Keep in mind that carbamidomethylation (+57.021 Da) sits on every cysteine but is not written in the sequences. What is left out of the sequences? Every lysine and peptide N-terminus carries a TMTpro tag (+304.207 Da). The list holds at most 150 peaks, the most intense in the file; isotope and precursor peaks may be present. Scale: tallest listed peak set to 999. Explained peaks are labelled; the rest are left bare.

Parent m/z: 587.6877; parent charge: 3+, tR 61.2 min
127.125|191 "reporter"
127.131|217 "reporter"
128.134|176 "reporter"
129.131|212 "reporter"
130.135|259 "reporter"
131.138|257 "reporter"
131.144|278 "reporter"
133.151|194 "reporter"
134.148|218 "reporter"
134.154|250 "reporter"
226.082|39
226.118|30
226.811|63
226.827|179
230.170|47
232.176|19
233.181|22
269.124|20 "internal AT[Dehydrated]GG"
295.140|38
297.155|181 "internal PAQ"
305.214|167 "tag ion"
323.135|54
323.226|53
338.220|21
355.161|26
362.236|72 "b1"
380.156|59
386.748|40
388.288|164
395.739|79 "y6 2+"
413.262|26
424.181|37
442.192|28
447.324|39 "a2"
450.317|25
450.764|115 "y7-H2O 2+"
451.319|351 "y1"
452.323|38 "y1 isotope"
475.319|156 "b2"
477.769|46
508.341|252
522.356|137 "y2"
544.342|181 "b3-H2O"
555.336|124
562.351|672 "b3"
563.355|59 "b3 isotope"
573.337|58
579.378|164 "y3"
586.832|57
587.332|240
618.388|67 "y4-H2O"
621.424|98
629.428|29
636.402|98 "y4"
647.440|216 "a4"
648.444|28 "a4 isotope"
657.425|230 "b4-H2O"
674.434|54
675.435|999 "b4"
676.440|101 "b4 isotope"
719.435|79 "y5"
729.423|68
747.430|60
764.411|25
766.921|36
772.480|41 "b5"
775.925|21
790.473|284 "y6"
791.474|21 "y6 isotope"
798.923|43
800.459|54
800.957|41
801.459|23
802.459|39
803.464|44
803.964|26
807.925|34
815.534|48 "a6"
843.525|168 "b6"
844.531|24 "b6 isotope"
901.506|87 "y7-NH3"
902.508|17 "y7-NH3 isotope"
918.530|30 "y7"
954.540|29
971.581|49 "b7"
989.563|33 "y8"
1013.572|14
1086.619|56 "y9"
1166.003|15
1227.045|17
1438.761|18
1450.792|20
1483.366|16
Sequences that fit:
* GISLPAQAT[Dehydrated]GGAK, probability 0.90
PTMs: dehydration on T9
Molecular formula: C66[13C]14H135N17[15N]4O22
Calculated mass: 1760.0442 Da
Mass error: -1.6 ppm
Backbone bonds with an ion: 12 of 12
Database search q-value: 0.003
Order not shown by the fragments: none

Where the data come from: The proteins had been digested by trypsin. Note that the instrument was Orbitrap Fusion Lumos.